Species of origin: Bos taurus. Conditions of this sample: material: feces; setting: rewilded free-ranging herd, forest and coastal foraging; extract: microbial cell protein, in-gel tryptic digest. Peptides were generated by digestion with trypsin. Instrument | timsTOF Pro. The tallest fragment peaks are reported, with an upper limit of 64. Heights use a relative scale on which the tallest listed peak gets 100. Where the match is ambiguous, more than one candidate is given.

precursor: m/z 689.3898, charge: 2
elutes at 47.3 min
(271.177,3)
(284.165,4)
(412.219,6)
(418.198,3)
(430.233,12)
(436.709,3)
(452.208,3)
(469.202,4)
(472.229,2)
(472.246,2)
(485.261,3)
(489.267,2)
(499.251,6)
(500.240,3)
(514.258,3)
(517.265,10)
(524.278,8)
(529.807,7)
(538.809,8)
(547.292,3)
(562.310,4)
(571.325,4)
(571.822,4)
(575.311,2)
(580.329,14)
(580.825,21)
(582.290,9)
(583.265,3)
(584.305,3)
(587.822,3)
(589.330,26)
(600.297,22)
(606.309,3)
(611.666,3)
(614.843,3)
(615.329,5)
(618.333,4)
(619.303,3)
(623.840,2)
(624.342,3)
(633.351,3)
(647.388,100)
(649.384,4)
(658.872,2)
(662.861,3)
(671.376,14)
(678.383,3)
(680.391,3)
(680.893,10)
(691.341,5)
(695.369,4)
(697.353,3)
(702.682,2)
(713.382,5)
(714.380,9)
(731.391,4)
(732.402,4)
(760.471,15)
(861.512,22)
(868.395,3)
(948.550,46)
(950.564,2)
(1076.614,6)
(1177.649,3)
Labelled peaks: 647.388 y5; 760.471 y6; 861.512 y7; 948.550 y8; 1076.614 y9; 538.809 y9++; 1177.649 y10; 589.330 y10++; 430.233 b4; 517.265 b5; 731.391 b7; 271.177 y2-NH3; 529.807 y9-H2O++; 580.329 y10-H2O++; 580.825 y10-NH3++; 623.840 y11-H2O++; 624.342 y11-NH3++; 284.165 b3-H2O; 412.219 b4-H2O; 499.251 b5-H2O; 500.240 b5-NH3; 600.297 b6-H2O; 713.382 b7-H2O; 714.380 b7-NH3; 489.267 a5; 680.391 parent-H2O++
Hits: {"ISTQSTIPYVLR": "99%"}
Mass error: -1.0 ppm | Matched intensity: 71% | Bonds covered: 6 of 11 | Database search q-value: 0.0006 | Taxon: Bos taurus | Neutral mass: 1376.765 Da | Cleavage: one end was not made by the enzyme | Order not fixed by the main ion series: I1-S2, P8-R12